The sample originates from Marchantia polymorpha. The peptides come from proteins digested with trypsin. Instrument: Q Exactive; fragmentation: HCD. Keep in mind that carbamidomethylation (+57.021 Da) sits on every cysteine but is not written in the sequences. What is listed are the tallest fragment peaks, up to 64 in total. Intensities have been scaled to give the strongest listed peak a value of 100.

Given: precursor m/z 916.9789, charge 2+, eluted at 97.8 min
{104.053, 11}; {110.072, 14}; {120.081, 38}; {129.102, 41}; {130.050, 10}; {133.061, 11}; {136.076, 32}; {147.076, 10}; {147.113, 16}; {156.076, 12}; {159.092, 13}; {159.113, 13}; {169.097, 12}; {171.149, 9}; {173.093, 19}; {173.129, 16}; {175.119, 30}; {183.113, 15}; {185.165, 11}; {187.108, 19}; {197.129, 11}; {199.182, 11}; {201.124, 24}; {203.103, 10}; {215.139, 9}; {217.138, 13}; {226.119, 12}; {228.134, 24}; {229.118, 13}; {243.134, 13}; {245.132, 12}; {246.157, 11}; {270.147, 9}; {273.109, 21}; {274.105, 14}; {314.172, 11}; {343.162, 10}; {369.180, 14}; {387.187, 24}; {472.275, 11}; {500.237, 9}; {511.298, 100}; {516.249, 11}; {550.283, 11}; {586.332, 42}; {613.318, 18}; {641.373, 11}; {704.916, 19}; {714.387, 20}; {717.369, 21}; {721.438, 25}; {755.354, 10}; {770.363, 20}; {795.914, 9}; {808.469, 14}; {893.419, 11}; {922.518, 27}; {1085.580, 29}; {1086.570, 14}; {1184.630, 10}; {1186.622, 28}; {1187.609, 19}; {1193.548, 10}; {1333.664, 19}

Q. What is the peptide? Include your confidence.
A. LSADLFTYNSPIPPAAR
Conf.: confident

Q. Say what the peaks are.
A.
120.081	immonium F
136.076	immonium Y
173.129	a2
175.119	y1
183.113	b2-H2O
201.124	b2
246.157	y2
274.105	int(SAD)
369.180	b4-H2O
387.187	b4
511.298	y5
721.438	y7
808.469	y8
922.518	y9
1085.580	y10
1186.622	y11

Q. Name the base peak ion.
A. Identity of m/z 511.298: y5 - the last 5 residues (PPAAR), charge 1+.

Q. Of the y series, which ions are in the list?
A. y1, y2, y5, y7, y8, y9, y10 and y11.

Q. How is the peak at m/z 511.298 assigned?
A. m/z 511.298 is due to y5, that is, the last 5 residues (PPAAR), charge 1+.

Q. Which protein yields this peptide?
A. SSUH2-like protein (AXG93_698s1090, A0A176VEW3), residues 316 to 332.